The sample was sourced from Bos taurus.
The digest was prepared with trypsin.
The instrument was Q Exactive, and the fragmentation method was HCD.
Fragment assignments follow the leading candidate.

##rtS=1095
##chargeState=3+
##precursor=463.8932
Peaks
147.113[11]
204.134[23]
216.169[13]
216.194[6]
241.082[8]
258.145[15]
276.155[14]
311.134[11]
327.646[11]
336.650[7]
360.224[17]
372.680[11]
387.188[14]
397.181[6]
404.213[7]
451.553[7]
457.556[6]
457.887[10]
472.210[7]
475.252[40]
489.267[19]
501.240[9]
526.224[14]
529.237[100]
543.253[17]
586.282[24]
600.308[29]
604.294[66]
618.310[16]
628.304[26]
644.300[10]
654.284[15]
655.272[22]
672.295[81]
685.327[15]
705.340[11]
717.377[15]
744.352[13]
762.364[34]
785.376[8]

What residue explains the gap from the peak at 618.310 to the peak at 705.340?
The gap comes to 87.030. The residue that fits is serine (S), residue mass 87.032.

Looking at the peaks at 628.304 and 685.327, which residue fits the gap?
Gap of 57.023 observed, consistent with residue mass 57.021 for glycine (G).

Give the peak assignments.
{"147.113": "y1 +K", "204.134": "y2 +G", "360.224": "y4 +GV", "489.267": "y5 +E", "618.310": "y6 +E", "705.340": "y7 +S", "762.364": "y8 +G", "529.237": "b5", "628.304": "b6 +V", "685.327": "b7 +G", "744.352": "y8-18", "372.680": "y8-18^2", "397.181": "b3-18", "501.240": "a5", "600.308": "a6", "457.887": "parent-18^3"}

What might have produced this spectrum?
#1 REEGGVGSEEGVGK, almost certain, 99%
Looks chimeric with: QREEEIEAQEK (3+, m/z 463.56): y2 276.155, y3 404.213, y4 475.252, b4 543.253, y5 604.294, b5 672.295, y6 717.377, b6 785.376